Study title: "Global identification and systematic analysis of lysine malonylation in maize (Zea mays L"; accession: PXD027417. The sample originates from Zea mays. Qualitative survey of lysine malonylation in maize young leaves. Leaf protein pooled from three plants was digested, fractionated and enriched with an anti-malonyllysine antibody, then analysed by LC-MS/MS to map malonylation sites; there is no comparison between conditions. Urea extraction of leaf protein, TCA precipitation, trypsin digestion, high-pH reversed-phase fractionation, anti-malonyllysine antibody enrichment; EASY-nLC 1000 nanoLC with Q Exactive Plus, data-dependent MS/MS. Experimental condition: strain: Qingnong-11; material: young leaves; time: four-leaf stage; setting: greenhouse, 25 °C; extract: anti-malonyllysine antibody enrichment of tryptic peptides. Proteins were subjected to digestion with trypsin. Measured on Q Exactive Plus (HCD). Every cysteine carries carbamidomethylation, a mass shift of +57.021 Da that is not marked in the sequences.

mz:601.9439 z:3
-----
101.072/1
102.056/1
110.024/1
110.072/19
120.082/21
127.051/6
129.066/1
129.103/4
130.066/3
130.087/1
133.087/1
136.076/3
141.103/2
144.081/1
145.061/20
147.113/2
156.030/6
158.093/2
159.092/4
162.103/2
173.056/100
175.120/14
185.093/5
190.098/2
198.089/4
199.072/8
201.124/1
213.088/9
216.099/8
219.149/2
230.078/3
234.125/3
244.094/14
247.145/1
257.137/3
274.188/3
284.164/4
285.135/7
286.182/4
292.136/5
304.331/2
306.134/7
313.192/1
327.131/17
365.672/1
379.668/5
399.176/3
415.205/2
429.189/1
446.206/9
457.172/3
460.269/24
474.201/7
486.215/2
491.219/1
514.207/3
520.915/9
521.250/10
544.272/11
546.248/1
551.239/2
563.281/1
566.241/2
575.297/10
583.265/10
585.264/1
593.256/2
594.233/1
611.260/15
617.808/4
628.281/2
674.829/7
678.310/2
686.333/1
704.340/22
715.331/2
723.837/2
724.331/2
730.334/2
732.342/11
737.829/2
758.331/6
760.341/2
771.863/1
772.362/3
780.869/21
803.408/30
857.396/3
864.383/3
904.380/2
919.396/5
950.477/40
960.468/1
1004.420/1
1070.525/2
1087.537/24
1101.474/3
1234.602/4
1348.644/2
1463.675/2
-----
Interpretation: DGAPDNFHFVEDWVR
Match confidence: firm
Modifications: none
Calculated mass: 1802.8012 Da
Cleavages seen: 13 of 14
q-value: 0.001
Neutral mass: 1802.810 Da
Identified fragments:
ion	m/z
internal GA-CO	101.07
immonium E	102.06
immonium H	110.07
immonium F	120.08
internal GA	129.07
a2+	145.06
y1-NH3+	158.09
immonium W	159.09
b2+	173.06
y1+	175.12
internal PD-CO	185.09
internal PD	213.09
a3+	216.10
internal FV-CO	219.15
internal DN	230.08
b3+	244.09
internal FV	247.15
internal FH-CO	257.14
y2+	274.19
internal FH	285.14
internal PDN	327.13
internal NFH	399.18
y3+	460.27
internal PDNF	474.20
internal FVED	491.22
internal DNFH	514.21
y12+++	520.92
y12+++ iso1	521.25
y8++	544.27
internal NFHF	546.25
y4+	575.30
internal PDNFH	611.26
y9++	617.81
y10++	674.83
y5-H2O+	686.33
y5+	704.34
y11++	732.34
internal PDNFHF	758.33
y12-H2O++	771.86
y12-NH3++	772.36
y12++	780.87
y6+	803.41
y7+	950.48
y8+	1087.54
y9+	1234.60
y10+	1348.64
y11+	1463.68